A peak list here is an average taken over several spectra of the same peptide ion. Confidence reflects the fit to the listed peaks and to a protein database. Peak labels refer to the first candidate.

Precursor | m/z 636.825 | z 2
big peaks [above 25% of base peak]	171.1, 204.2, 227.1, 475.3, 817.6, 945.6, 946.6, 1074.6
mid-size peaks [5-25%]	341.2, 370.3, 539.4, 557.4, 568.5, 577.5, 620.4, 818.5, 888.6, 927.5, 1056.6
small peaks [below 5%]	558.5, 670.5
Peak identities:
204.2 → y2+ +GK
475.3 → y5+ +SPS
817.6 → y8+ +TLQ
888.6 → y9+ +A
945.6 → y10+ +G
1074.6 → y11+ +E
557.4 → b6+
670.5 → b7+ +L
370.3 → y4-H2O+
927.5 → y10-H2O+
1056.6 → y11-H2O+
577.5 → y12-H2O++
539.4 → b6-H2O+
171.1 → a2+
818.5 → y8+ 13C
946.6 → y10+ 13C
Suggested sequence: TPEGATLQSPSGK
Posterior probability: 0.99
Mods: none

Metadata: The sample is from Zea mays. Tandem mass spectra were obtained by HCD. Expect fragment mass errors of up to 0.5 m/z.